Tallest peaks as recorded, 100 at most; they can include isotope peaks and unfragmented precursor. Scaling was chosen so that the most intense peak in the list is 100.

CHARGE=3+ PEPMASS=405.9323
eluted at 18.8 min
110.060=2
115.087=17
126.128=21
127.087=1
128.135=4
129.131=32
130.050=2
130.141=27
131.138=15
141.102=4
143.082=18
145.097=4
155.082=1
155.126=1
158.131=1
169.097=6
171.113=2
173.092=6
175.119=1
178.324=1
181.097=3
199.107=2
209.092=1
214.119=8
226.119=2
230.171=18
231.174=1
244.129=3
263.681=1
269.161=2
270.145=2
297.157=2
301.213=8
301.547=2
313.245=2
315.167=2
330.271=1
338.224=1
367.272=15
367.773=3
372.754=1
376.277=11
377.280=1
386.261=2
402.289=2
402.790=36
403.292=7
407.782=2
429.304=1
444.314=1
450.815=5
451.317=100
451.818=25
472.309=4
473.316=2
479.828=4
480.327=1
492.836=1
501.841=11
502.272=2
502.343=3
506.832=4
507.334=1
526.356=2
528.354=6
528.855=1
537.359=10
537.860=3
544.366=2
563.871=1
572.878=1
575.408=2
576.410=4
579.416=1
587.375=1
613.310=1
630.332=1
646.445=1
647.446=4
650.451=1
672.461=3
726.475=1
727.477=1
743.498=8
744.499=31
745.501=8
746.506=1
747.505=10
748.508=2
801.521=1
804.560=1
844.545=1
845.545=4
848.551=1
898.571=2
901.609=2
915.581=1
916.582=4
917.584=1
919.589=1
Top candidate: AAATPAK[TMT6plex]K[TMT6plex] (0.99)
Elemental formula: C49[13C]8H100N12[15N]2O14
Calculated monoisotopic mass: 1214.7753 Da
Backbone bonds with an ion: 7 of 7
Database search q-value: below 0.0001
From protein: Nucleolin (NCL, P19338)
Protein positions: 89-96
Protein's organism: Homo sapiens
Residues whose order the peaks leave open: none
Assigned peaks:
mz,ion
115.087,a2
126.128,reporter ion
128.135,reporter ion
129.131,reporter ion
130.141,reporter ion
131.138,reporter ion
141.102,PA-CO internal
143.082,b2
145.097,AT-CO internal
155.082,AT-H2O internal
169.097,PA internal
171.113,TP-CO internal
173.092,AT internal
181.097,TP-H2O internal
199.107,TP internal
214.119,b3
226.119,AAT-H2O internal
230.171,intact tag
231.174,intact tag M+1
244.129,AAT internal
270.145,ATP internal
297.157,b4-H2O
315.167,b4
367.272,y2++
367.773,y2++ M+1
376.277,y1
377.280,y1 M+1
402.790,y3++
403.292,y3++ M+1
429.304,AK[TMT6plex] internal
451.317,y4++
451.818,y4++ M+1
492.836,y5-H2O++
501.841,y5++
502.343,y5++ M+1
526.356,PAK[TMT6plex] internal
528.354,y6-H2O++
528.855,y6-H2O++ M+1
537.359,y6++
537.860,y6++ M+1
563.871,y7-H2O++
572.878,y7++

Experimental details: Biological source: Homo sapiens. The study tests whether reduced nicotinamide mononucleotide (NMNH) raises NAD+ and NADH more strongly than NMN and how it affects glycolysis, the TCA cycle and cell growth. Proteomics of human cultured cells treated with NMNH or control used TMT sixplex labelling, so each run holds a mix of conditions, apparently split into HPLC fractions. Recorded for this sample: material: cultured cells. Enzyme used for proteolysis: trypsin. The instrument in this experiment was Orbitrap Fusion Lumos; ions were fragmented by HCD.